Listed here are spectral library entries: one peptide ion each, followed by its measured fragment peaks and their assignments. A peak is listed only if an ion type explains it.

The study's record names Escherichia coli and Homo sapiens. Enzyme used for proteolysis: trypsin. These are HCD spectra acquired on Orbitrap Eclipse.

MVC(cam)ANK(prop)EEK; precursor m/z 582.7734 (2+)
[
84.081, 0.09 [imm. K-NH3]
104.053, 0.15 [imm. M]
129.102, 0.20 [y1-H2O]
130.086, 0.05 [y1-NH3]
133.043, 0.14 [imm. C(cam)]
147.113, 0.12 [y1]
203.121, 1.00 [a2]
204.080, 0.05 [int. C(cam)A-CO]
231.116, 0.21 [b2]
232.075, 0.04 [int. C(cam)A]
258.145, 0.05 [y2-H2O]
260.107, 0.04 [int. VC(cam)]
276.156, 0.03 [y2]
299.172, 0.03 [int. NK(prop)]
346.119, 0.03 [int. C(cam)AN]
370.209, 0.03 [int. ANK(prop)]
387.187, 0.05 [y3-H2O]
391.147, 0.06 [b3]
405.199, 0.04 [y3]
428.214, 0.03 [int. NK(prop)E]
458.713, 0.04 [y7-H2O(2+)]
459.210, 0.02 [y7-NH3(2+)]
467.719, 0.16 [y7(2+)]
530.240, 0.07 [int. C(cam)ANK(prop)]
576.230, 0.02 [b5]
589.319, 0.09 [y4]
686.336, 0.03 [y5-NH3]
703.361, 0.20 [y5]
774.398, 0.29 [y6]
916.416, 0.03 [y7-H2O]
917.405, 0.07 [y7-NH3]
934.428, 0.92 [y7]
1033.496, 0.14 [y8]
]
Confidence: good

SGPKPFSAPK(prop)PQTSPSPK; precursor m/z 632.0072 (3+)
[
120.081, 0.04 [imm. F]
129.102, 0.09 [y1-H2O]
147.113, 0.03 [y1]
226.118, 0.11 [int. PQ]
226.155, 0.12 [y2-H2O]
244.165, 0.10 [y2]
254.186, 0.07 [int. PK(prop)-CO]
282.181, 0.17 [int. PK(prop)]
300.155, 0.03 [y6-NH3(2+)]
403.198, 0.04 [int. PFSA]
421.224, 0.17 [y8(2+)]
428.250, 0.10 [y4]
515.284, 0.05 [y5]
561.811, 0.13 [y10(2+)]
614.331, 0.08 [b6]
616.330, 0.11 [y6]
628.345, 0.04 [int. PKPFSA]
683.350, 0.03 [b7-H2O]
701.362, 0.05 [b7]
744.393, 0.05 [y7]
754.387, 0.06 [b8-H2O]
772.398, 0.42 [b8]
823.430, 0.04 [y8-H2O]
841.440, 1.00 [y8]
1025.564, 0.04 [y9]
1053.572, 0.08 [b10]
1122.612, 0.04 [y10]
]
Confidence: good